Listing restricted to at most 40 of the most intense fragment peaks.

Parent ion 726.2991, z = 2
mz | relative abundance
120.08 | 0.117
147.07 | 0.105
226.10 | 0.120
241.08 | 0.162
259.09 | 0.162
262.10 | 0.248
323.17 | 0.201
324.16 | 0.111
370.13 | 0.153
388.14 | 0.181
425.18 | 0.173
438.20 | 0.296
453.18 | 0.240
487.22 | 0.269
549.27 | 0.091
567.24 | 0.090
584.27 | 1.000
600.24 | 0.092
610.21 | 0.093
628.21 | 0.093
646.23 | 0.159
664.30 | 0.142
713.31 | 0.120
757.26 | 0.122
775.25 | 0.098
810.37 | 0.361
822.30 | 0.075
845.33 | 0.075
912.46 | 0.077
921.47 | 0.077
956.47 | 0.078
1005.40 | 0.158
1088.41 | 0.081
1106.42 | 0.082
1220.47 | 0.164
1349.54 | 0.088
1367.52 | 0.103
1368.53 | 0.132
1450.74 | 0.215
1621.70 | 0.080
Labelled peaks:
* 259.09 = b2
* 388.14 = b3
* 646.23 = b5
* 775.25 = b6
* 241.08 = b2-H2O
* 370.13 = b3-H2O
* 628.21 = b5-H2O
* 757.26 = b6-H2O
Leading candidate: EEEEEEESILDT (0.90)
Theoretical neutral mass: 1450.5835 Da
Error: +0.1 ppm
Precursor neutral mass: 1450.584 Da
Order not shown by the fragments: E7-T12

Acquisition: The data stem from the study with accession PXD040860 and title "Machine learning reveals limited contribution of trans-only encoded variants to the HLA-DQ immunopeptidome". The sample analysed here came from Homo sapiens. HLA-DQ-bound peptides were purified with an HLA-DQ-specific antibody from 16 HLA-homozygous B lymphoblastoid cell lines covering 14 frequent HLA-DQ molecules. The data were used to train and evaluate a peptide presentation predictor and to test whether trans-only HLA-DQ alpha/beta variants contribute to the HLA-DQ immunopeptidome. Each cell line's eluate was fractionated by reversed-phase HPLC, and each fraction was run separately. Recorded for this sample: run type: fraction series; strain: IHW09093; material: HLA-homozygous B lymphoblastoid cells; medium: RPMI with 15% fetal bovine serum and sodium pyruvate; extract: HLA-DQ-bound peptides (SPVL3 antibody affinity eluate); fraction: RP-HPLC fraction 19. Protease digestion: not performed. Spectrometer: TripleTOF 5600.